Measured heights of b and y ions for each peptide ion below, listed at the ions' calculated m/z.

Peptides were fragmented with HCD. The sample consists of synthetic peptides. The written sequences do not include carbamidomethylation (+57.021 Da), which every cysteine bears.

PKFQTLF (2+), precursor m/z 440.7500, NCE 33
166.086/1000 y(1)+
226.155/220 b(2)+
279.170/100 y(2)+
301.668/30 b(5)++
358.211/20 b(6)++
373.223/120 b(3)+
501.282/80 b(4)+
602.330/150 b(5)+
715.414/70 b(6)+
783.440/30 y(6)+

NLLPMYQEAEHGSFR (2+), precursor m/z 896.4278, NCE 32
175.119/30 y(1)+
228.134/400 b(2)+
341.218/260 b(3)+
438.271/20 b(4)+
466.241/70 y(4)+
603.300/120 y(5)+
612.276/90 y(10)++
677.796/50 y(11)++
726.322/470 y(12)++
732.342/70 y(6)+
782.864/100 y(13)++
803.379/130 y(7)+
932.422/130 y(8)+
1060.481/150 y(9)+
1223.544/190 y(10)+
1354.584/90 y(11)+
1451.637/1000 y(12)+
1564.721/40 y(13)+

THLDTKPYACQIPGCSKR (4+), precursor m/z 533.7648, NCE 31
175.119/80 y(1)+
239.114/260 b(2)+
303.214/10 y(2)+
352.198/90 b(3)+
352.679/340 y(6)++
390.246/40 y(3)+
409.221/20 y(7)++
467.225/70 b(4)+
478.745/30 b(8)++
479.564/20 y(12)+++
514.264/110 b(9)++
522.262/20 y(13)+++
550.277/70 y(4)+
553.266/20 y(9)++
555.945/10 y(14)+++
568.273/40 b(5)+
588.784/20 y(10)++
594.279/150 b(10)++
607.298/190 y(5)+
631.982/20 y(16)+++
658.309/200 b(11)++
670.316/30 y(11)++
704.351/1000 y(6)+
714.851/30 b(12)++
718.842/80 y(12)++
817.435/30 y(7)+
833.414/10 y(14)++
945.493/10 y(8)+
1027.521/10 b(9)+

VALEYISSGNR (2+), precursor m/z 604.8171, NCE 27
171.113/390 b(2)+
175.119/20 y(1)+
284.197/260 b(3)+
289.162/20 y(2)+
346.183/110 y(3)+
398.701/40 y(7)++
413.239/230 b(4)+
433.215/220 y(4)+
463.222/70 y(8)++
519.764/180 y(9)++
520.247/910 y(5)+
555.283/30 y(10)++
576.303/200 b(5)+
633.331/680 y(6)+
689.387/70 b(6)+
776.419/10 b(7)+
796.395/1000 y(7)+
925.437/610 y(8)+
1038.521/340 y(9)+
1109.559/110 y(10)+

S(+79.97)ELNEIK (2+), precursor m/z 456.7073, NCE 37
147.113/770 y(1)+
260.197/920 y(2)+
297.048/30 b(2)+
308.687/20 y(5)++
389.239/180 y(3)+
410.132/20 b(3)+
503.282/840 y(4)+
616.366/1000 y(5)+
745.409/120 y(6)+

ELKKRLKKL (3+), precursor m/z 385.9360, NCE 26
132.102/110 y(1)+
260.197/40 y(2)+
329.242/30 y(5)++
388.292/10 y(3)+
393.290/120 y(6)++
448.806/80 b(7)++
457.337/270 y(7)++
512.853/1000 b(8)++
896.604/20 b(7)+

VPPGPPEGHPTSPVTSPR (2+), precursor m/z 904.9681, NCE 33
197.128/90 b(2)+
272.172/10 y(2)+
351.203/10 b(4)+
359.204/10 y(3)+
460.251/10 y(4)+
656.373/30 y(6)+
681.344/10 y(13)++
729.870/220 y(14)++
743.405/20 y(7)+
758.381/110 y(15)++
806.908/270 y(16)++
855.434/1000 y(17)++
868.431/30 b(9)+
941.505/160 y(9)+
1078.564/30 y(10)+
1135.585/50 y(11)+
1361.681/30 y(13)+
1458.734/20 y(14)+
1515.755/30 y(15)+
1612.808/100 y(16)+

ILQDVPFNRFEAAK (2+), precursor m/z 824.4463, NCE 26
147.113/120 y(1)+
218.150/100 y(2)+
227.175/110 b(2)+
289.187/110 y(3)+
355.234/80 b(3)+
418.230/10 y(4)+
470.261/300 b(4)+
540.285/60 y(9)++
569.329/140 b(5)+
589.819/210 y(10)++
647.333/40 y(11)++
711.362/320 y(12)++
751.394/20 b(13)++
767.904/140 y(13)++
982.510/10 y(8)+
1079.563/1000 y(9)+
1083.595/10 b(9)+
1178.632/170 y(10)+
1293.659/140 y(11)+
1359.706/70 b(11)+
1421.717/50 y(12)+
1430.743/70 b(12)+
1501.780/50 b(13)+

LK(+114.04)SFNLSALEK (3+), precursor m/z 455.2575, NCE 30
147.113/160 y(1)+
230.642/20 y(4)++
274.158/30 y(5)++
276.155/250 y(2)+
330.700/20 y(6)++
352.690/70 b(5)++
356.229/90 b(2)+
387.721/10 y(7)++
389.239/280 y(3)+
409.232/20 b(6)++
443.261/60 b(3)+
452.748/10 b(7)++
460.277/570 y(4)+
547.309/1000 y(5)+
590.330/140 b(4)+
625.841/10 y(10)++
660.393/220 y(6)+
704.373/440 b(5)+
774.436/60 y(7)+
817.457/50 b(6)+
1008.536/10 y(9)+

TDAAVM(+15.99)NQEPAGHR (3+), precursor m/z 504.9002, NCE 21
175.119/10 y(1)+
217.082/360 b(2)+
269.148/100 y(5)++
288.119/130 b(3)+
359.156/80 b(4)+
369.199/10 y(3)+
454.720/20 y(8)++
458.225/50 b(5)+
528.238/180 y(9)++
537.289/340 y(5)+
577.772/330 y(10)++
605.260/40 b(6)+
613.291/320 y(11)++
648.809/1000 y(12)++
666.332/60 y(6)+
706.323/180 y(13)++
794.390/10 y(7)+
847.361/30 b(8)+
908.433/20 y(8)+
976.404/20 b(9)+

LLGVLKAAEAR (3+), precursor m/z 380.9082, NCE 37
175.119/230 y(1)+
227.175/50 b(2)+
246.156/540 y(2)+
284.197/30 b(3)+
323.188/100 y(6)++
375.199/60 y(3)+
379.730/30 y(7)++
446.236/260 y(4)+
457.775/20 y(9)++
517.273/1000 y(5)+
645.368/560 y(6)+
758.452/280 y(7)+
857.520/10 y(8)+
914.542/20 y(9)+

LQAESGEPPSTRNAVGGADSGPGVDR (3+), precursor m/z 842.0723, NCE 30
175.119/98 y(1)+
242.150/412 b(2)+
313.187/137 b(3)+
442.230/59 b(4)+
586.283/20 b(6)+
600.310/20 y(6)+
687.342/216 y(7)+
715.326/59 b(7)+
802.369/20 y(8)+
856.919/59 y(18)++
905.446/1000 y(19)++
969.967/39 y(20)++
987.449/118 y(11)+
998.478/177 y(21)++
1041.994/294 y(22)++
1086.517/20 y(12)+
1097.511/39 b(11)+
1106.515/177 y(23)++
1142.033/569 y(24)++

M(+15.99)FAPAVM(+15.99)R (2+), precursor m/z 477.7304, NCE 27
175.119/20 y(1)+
295.111/490 b(2)+
295.160/120 y(5)++
322.154/20 y(2)+
330.679/30 y(6)++
366.148/520 b(3)+
421.223/20 y(3)+
492.260/30 y(4)+
589.313/1000 y(5)+
660.350/350 y(6)+
807.418/60 y(7)+

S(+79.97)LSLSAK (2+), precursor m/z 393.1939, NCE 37
147.113/1000 y(1)+
218.150/470 y(2)+
281.090/30 b(2)+
305.182/850 y(3)+
418.266/160 y(4)+
505.298/370 y(5)+
618.382/10 y(6)+